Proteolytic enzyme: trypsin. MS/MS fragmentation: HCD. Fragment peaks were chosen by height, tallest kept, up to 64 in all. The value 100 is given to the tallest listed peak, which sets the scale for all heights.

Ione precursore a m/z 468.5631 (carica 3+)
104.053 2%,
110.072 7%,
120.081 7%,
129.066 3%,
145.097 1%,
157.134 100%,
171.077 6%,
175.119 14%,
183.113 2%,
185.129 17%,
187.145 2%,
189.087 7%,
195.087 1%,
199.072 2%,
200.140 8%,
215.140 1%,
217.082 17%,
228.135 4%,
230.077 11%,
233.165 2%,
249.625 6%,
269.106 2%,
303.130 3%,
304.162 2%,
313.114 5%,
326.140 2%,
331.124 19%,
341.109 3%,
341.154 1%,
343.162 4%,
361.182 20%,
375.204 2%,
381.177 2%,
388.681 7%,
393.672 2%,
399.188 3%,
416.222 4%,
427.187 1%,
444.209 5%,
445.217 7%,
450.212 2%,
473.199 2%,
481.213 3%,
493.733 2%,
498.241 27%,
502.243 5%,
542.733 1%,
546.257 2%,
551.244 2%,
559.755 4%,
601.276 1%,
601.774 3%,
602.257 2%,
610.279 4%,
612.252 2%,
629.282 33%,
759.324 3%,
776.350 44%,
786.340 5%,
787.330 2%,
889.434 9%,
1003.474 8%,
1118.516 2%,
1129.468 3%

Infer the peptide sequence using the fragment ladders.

The precursor sits at m/z 468.5631 with charge 3+, so the neutral mass is 1402.667 Da.

y series, read from the C-terminus, beginning at water plus a proton (19.018):
y1 175.119: +156.101 = R
y2 304.162: +129.043 = E
y3 361.182: +57.020 = G
y4 498.241: +137.059 = H
y5 629.282: +131.041 = M
y6 776.350: +147.068 = F
y7 889.434: +113.084 = L/I
y8 1003.474: +114.040 = N
End of the y ladder to MH+: 400.20 = an unresolved gap

That gives <400.20>NLFMHGER; these steps do not settle the rest. L stands for leucine or isoleucine, which have the same mass.

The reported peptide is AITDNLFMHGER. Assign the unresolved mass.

Gap 400.20 -> AITD (400.196)
The whole peptide comes to 1402.666 Da, against 1402.667 measured.

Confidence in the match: confident, 99%
Assignments: 104.053 [M immonium] | 110.072 [H immonium] | 120.081 [F immonium] | 157.134 [a2+] | 175.119 [y1+] | 185.129 [b2+] | 187.145 [internal IT-CO] | 189.087 [internal TD-CO] | 195.087 [internal HG] | 199.072 [internal TD-H2O] | 200.140 [internal NL-CO] | 215.140 [internal IT] | 217.082 [internal TD] | 228.135 [internal NL] | 230.077 [internal DN] | 249.625 [y4++] | 269.106 [internal MH] | 304.162 [y2+] | 313.114 [internal TDN-H2O] | 331.124 [internal TDN] | 343.162 [internal DNL] | 361.182 [y3+] | 375.204 [internal NLF] | 388.681 [y6++] | 444.209 [internal ITDN] | 445.217 [y7++] | 473.199 [internal FMHG] | 481.213 [y4-NH3+] | 493.733 [y8-NH3++] | 498.241 [y4+] | 502.243 [y8++] | 551.244 [y9-NH3++] | 559.755 [y9++] | 601.276 [y10-H2O++] | 610.279 [y10++] | 612.252 [y5-NH3+] | 629.282 [y5+] | 759.324 [y6-NH3+] | 776.350 [y6+] | 889.434 [y7+] | 1003.474 [y8+]